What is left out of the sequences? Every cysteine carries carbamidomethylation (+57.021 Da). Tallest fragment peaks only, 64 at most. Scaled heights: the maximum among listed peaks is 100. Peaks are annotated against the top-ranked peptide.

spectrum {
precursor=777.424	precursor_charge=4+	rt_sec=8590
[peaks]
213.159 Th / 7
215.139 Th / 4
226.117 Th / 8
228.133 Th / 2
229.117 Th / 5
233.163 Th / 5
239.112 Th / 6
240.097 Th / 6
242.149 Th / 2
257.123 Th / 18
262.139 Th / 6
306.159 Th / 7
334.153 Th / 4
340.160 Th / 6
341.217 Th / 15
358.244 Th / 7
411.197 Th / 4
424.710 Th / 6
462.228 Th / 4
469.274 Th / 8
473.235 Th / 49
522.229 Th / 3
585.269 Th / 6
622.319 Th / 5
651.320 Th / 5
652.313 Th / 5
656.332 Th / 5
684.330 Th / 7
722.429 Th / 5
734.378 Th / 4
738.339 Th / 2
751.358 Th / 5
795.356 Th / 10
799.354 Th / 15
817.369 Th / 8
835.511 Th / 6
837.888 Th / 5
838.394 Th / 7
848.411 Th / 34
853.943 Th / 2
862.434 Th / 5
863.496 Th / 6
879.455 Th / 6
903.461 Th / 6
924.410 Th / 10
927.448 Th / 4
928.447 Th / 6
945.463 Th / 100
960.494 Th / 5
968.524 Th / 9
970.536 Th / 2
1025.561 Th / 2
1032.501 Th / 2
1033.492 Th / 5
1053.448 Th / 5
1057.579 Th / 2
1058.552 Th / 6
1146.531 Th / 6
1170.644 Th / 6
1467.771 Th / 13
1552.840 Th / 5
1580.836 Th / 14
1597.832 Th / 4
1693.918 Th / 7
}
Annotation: 262.14 y2 +DK, 622.32 y5 +NFV, 751.36 y6 +E, 848.41 y7 +P, 424.71 y7++, 945.46 y8 +P, 473.24 y8++, 1058.55 y9 +L, 213.16 b2 +LV, 341.22 b3 +Q, 469.27 b4 +Q, 879.46 b8, 1597.83 b14, 968.52 b18++, 927.45 y8-H2O, 928.45 y8-NH3, 862.43 b8-NH3, 226.12 QP internal, 228.13 VQ internal, 242.15 ALG internal, 257.12 QQ internal, 340.16 PQN internal, 411.20 PQNA internal, 684.33 PPENFV internal
Peptide candidates: {"LVQQPQNASTFINRPALGILPPENFVDK": "probable, 90%"}
Modifications: none; Calculated monoisotopic mass: 3105.6611 Da; Share of listed intensity explained: 58%; Observed mass: 3105.667 Da; Order not shown by the fragments: L1-V2, P5-A8, S9-R14, P15-G18, N24-V26, D27-K28

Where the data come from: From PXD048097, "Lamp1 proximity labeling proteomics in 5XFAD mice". The sample under study is from Mus musculus. Conditions of this sample: treatment: proximity labeling with Lamp1 bait. Protein cleavage by trypsin. Measured on Q Exactive (HCD).